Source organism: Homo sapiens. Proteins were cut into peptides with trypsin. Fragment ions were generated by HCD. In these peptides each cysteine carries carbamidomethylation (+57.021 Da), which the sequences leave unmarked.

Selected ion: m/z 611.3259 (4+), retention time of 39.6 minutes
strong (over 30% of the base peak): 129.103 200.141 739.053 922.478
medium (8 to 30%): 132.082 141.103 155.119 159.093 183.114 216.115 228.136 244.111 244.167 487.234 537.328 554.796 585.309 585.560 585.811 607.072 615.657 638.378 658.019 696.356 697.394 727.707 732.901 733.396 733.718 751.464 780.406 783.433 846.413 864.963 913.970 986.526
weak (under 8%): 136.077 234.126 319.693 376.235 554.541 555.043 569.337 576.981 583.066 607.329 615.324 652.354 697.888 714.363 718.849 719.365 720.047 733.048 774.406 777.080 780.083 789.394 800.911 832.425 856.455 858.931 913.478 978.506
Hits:
1) NIGWKDYTAYRWHLTHRPK - 99%
Molecular formula: C114H164N34O27 | Error: +9.8 ppm | Intensity explained: 72% | Cleavages seen: 12 of 18 | Order not fixed by the main ion series: N1-I2, Y10-H13, H16-R17, P18-K19
Marked peaks: 129.103 y1-H2O, 136.077 imm. Y, 159.093 imm. W, 200.141 a2, 216.115 internal GW-CO, 228.136 b2, 244.111 internal GW, 244.167 y2, 319.693 y5++, 376.235 y6++, 487.234 internal GWKD, 537.328 y4, 554.541 y17++++, 554.796 y17++++ isotope, 555.043 y17++++ 2nd isotope, 576.981 y13+++, 607.072 parent-NH3++++, 607.329 parent-NH3++++ isotope, 615.324 y14+++, 615.657 y14+++ isotope, 638.378 y5, 658.019 y15+++, 696.356 b6-H2O, 697.394 y10++, 714.363 b6, 720.047 y16+++, 732.901 y11++, 733.718 b17+++, 739.053 y17+++, 751.464 y6, 783.433 y12++, 846.413 b13++, 856.455 y13-NH3++, 864.963 y13++, 913.478 y14-H2O++, 913.970 y14-NH3++, 922.478 y14++, 986.526 y15++